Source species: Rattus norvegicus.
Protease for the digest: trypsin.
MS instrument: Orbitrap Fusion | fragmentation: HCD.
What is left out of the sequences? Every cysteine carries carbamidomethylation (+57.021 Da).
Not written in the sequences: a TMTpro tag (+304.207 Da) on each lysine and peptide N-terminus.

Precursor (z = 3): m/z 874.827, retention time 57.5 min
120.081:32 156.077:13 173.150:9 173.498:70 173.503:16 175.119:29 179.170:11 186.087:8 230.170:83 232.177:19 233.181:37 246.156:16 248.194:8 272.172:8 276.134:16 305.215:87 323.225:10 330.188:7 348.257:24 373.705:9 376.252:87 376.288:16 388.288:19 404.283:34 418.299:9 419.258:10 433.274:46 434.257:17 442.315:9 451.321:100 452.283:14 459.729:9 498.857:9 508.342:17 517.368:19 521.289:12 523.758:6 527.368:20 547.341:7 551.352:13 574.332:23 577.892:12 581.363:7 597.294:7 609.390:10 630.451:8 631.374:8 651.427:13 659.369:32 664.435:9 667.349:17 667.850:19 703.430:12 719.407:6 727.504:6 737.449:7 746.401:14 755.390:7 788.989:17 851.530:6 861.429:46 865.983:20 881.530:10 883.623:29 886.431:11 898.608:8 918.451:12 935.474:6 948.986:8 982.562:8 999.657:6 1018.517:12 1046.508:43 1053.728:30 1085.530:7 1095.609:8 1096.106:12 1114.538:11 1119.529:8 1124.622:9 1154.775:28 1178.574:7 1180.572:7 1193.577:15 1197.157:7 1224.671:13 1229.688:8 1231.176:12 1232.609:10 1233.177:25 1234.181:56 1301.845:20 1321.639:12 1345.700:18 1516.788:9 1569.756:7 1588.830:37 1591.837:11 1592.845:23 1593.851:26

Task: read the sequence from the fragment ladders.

The 3+ precursor ion, m/z 874.827, has neutral mass 2621.459 Da.

Beginning at water plus a proton (19.018), read the y ions from the C-terminus:
y1 451.321: +432.303 = K(+304.21)
y2 883.623: +432.302 = K(+304.21)
y4 1053.728: +170.105 = maybe A + V, or G + L/I; order not shown
y5 1154.775: +101.047 = T
y6 1301.845: +147.070 = F
Interval from the last y ion to the full peptide (MH+): 1320.62 = an unresolved gap

The b ions, taken from the N-terminus, build up from a proton (1.007):
b1 376.252: +375.245 = A with the terminal +304.21
b2 433.274: +57.022 = G
b4 659.369: +226.095 = maybe E + P; order not shown
b5 746.401: +87.032 = S
b6 861.429: +115.028 = D
b7 918.451: +57.022 = G
b8 1046.508: +128.057 = Q
b9 1193.577: +147.069 = F
b10 1321.639: +128.062 = Q
b12 1569.756: +248.117 = maybe F + T; order not shown

These steps get as far as AG<226.095>SDGQFQFT<170.105>KK, leaving the gaps open.

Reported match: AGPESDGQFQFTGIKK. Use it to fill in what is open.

226.095: PE, 226.095 by calculation
170.105: GI, 170.106 by calculation
The peptide's calculated mass is 2621.463 Da.

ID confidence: 0.99
Peak annotations: y1 451.321, b1 376.252, cleaved tag 305.215, b2 433.274, b6 861.429, b8 1046.508, immonium F 120.081, b4 659.369, y4 1053.728, y2 883.623, y5 1154.775, a1 348.257, y6 1301.845, y4 2+ 527.368, y8 2+ 788.989, b9 1193.577, b5 746.401, y6 2+ 651.427, y14 2+ isotope 1096.106, b7 918.451, a8 1018.517, y5 2+ 577.892, b10 1321.639, y10 2+ 881.530, y2 2+ 442.315, y3 2+ 498.857, a4 631.374, y14 2+ 1095.609, y12 2+ 982.562, b12 1569.756